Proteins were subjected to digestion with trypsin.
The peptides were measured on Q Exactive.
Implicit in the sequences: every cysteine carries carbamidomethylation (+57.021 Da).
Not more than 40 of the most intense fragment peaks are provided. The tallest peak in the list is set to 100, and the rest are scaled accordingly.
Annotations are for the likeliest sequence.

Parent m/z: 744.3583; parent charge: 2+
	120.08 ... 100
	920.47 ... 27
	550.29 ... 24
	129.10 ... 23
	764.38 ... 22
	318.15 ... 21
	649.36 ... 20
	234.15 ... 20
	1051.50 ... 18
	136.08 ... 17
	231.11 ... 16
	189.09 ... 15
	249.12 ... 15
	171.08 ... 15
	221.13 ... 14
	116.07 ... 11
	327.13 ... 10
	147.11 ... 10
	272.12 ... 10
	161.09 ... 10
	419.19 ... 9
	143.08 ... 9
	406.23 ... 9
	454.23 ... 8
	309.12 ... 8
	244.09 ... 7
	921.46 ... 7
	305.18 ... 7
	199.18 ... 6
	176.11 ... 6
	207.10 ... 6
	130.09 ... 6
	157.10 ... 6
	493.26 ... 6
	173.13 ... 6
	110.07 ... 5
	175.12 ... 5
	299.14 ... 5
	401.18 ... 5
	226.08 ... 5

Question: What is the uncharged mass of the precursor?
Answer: 1486.702 Da, from (m/z − 1.00728) × 2.

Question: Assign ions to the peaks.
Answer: 147.11 -> y1 +K, 234.15 -> y2 +S, 305.18 -> y3 +A, 406.23 -> y4 +T, 493.26 -> y5 +S, 550.29 -> y6 +G, 649.36 -> y7 +V, 764.38 -> y8 +D, 920.47 -> y10 +GV, 1051.50 -> y11 +M, 189.09 -> b2 +ST, 129.10 -> y1-H2O, 130.09 -> y1-NH3, 171.08 -> b2-H2O, 318.15 -> b3-H2O, 419.19 -> b4-H2O, 161.09 -> a2, 157.10 -> internal GV, 221.13 -> internal TF-CO, 231.11 -> internal TF-H2O, 249.12 -> internal TF, 272.12 -> internal GVD, 120.08 -> imm(F)

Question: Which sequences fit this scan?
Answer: STFTMGVDVGSTASK
Match confidence: confident

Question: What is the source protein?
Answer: ATPase BadF/BadG/BcrA/BcrD type domain-containing protein (HMPREF9195_01435, A0AA87TER3, Treponema medium), residues 2 to 16.